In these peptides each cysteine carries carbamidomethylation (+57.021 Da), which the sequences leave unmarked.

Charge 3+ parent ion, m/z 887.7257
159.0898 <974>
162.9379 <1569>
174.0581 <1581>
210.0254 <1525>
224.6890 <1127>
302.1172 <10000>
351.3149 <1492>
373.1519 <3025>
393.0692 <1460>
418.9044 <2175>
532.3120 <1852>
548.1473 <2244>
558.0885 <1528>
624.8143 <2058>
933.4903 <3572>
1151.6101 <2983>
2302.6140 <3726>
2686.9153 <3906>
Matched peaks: 532.3120 (y5), 933.4903 (y9), 1151.6101 (y11), 174.0581 (b1), 302.1172 (b2), 373.1519 (b3)
Top hit: (ac)-MQAEEQGDFSTDEFAEGSKINASK
Estimated probability: 0.90
Error: +0.2 ppm | Explained intensity: 49% | Neutral mass: 2660.155 Da | Stretches of unproven order: E4-E13, F14-A15, E16-K19, I20-K24

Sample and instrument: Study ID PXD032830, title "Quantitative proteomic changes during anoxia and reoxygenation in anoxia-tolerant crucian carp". Recorded for this sample: organism: Carassius carassius. Proteolysis was carried out with trypsin. The instrument used was Q Exactive.